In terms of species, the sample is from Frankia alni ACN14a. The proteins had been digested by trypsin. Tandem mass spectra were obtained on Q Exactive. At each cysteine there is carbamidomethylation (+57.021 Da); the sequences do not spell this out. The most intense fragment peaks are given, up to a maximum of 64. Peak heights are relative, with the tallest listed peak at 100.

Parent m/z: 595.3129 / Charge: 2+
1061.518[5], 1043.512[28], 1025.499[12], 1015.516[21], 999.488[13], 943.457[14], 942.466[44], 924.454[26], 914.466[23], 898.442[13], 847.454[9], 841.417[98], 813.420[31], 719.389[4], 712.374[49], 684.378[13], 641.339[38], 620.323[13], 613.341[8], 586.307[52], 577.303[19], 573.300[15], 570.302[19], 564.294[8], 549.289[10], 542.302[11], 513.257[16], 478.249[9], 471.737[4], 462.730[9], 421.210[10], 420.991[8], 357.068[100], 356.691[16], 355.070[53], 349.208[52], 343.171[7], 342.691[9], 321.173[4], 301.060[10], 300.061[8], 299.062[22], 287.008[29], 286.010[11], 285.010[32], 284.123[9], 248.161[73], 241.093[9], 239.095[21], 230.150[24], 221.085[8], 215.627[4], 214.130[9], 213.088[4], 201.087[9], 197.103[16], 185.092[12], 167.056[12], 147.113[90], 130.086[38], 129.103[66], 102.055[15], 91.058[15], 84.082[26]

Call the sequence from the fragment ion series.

For precursor m/z 595.3129 and charge 2+: neutral mass 1188.611 Da.

y series read C-terminus first; origin at water plus a proton (19.018):
y1 147.113: +128.095 = K
y2 248.161: +101.048 = T
y3 349.208: +101.047 = T
y4 478.249: +129.041 = E
y5 549.289: +71.040 = A
y6 620.323: +71.034 = A
y7 719.389: +99.066 = V
y(n) 847.454: +128.065 = a gap that may be Q, or A + G (this step gives no order)
Last y ion to whole peptide (MH+): 342.16 = a gap that may be R + W (this step gives no order)

b series, read from the N-terminus, beginning at a proton (1.007):
b2 214.130: +213.123 = a gap that may be G + R, or N + V (this step gives no order)
b3 343.171: +129.041 = E
b(n) 570.302: +227.131 = a gap that may be A + R, or L/I + N, or Q + V (this step gives no order)
b(n) 641.339: +71.037 = A
b(n) 712.374: +71.035 = A
b(n) 841.417: +129.043 = E
b(n) 942.466: +101.049 = T
b(n) 1043.512: +101.046 = T
What remains between the final b ion and the whole peptide (MH+, less water)? 128.10 = K

Combined: [gap 213.123]E[gap 128.065]VAAETTK. These steps give only the mass of each gap.

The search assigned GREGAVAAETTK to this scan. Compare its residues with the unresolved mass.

213.123 = GR (calculated 213.123)
128.065 = GA (calculated 128.059)
Total: 1188.610 Da calculated, 1188.611 Da from the precursor.

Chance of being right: 0.99
Peak annotations: 84.082 Imm-K-NH3, 102.055 Imm-E, 129.103 y1-H2O+, 130.086 y1-NH3+, 147.113 y1+, 197.103 b2-NH3+, 201.087 internal-AE, 214.130 b2+, 230.150 y2-H2O+, 248.161 y2+, 321.173 b7++, 343.171 b3+, 349.208 y3+, 356.691 b8++, 421.210 b9++, 462.730 b10-H2O++, 471.737 b10++, 478.249 y4+, 513.257 b11-H2O++, 542.302 a6+, 549.289 y5+, 570.302 b6+, 586.307 precursor-H2O++, 613.341 a7+, 620.323 y6+, 641.339 b7+, 684.378 a8+, 712.374 b8+, 719.389 y7+, 813.420 a9+, 841.417 b9+, 847.454 y9+, 914.466 a10+, 924.454 b10-H2O+, 942.466 b10+, 1015.516 a11+, 1025.499 b11-H2O+, 1043.512 b11+